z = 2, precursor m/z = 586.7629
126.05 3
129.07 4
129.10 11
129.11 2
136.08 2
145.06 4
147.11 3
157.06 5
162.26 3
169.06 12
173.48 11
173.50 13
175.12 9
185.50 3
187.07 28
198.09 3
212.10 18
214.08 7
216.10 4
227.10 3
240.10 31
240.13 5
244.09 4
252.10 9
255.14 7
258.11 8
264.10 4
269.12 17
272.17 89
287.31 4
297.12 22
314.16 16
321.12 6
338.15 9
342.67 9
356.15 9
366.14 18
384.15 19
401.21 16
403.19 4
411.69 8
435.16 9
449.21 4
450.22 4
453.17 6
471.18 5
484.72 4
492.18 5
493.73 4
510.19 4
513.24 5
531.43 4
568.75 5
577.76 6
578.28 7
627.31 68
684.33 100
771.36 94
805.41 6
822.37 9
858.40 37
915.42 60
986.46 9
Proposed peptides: {"EGAGSSGPEEPR": "99%"}
PTMs: none
Calculated monoisotopic mass: 1171.5105 Da
Precursor mass error: +0.6 ppm
Share of listed intensity explained: 72%
Cleavages seen: 9 of 11
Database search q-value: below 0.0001
Order not shown by the fragments: E1-G2, P8-E9
Matched peaks:
  129.07 int(GA)
  145.06 int(GS)
  169.06 b2-H2O+
  175.12 y1+
  187.07 b2+
  198.09 int(AGS-H2O)
  216.10 int(AGS)
  227.10 int(PE)
  240.10 b3-H2O+
  255.14 y2-NH3+
  258.11 b3+
  272.17 y2+
  297.12 b4-H2O+
  342.67 y6++
  384.15 b5-H2O+
  401.21 y3+
  449.21 y9-H2O++
  471.18 b6-H2O+
  484.72 y10-H2O++
  493.73 y10++
  513.24 y4-NH3+
  577.76 precursor-H2O++
  627.31 y5+
  684.33 y6+
  771.36 y7+
  858.40 y8+
  915.42 y9+
  986.46 y10+

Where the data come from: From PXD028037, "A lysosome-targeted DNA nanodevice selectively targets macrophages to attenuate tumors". Sample origin: Mus musculus. The study asks why tumor-associated macrophages cross-present antigens poorly, linking this to hyperactive lysosomal cysteine protease activity, and tests a lysosome-targeted DNA nanodevice (E64-DNA) that inhibits these proteases in mouse tumor models. Proteomics compared whole-cell lysates of M1 and M2 bone marrow-derived macrophages and sorted M1-like and M2-like tumor-associated macrophages. The digesting enzyme was trypsin. Spectra were recorded on Orbitrap Fusion Lumos using HCD fragmentation.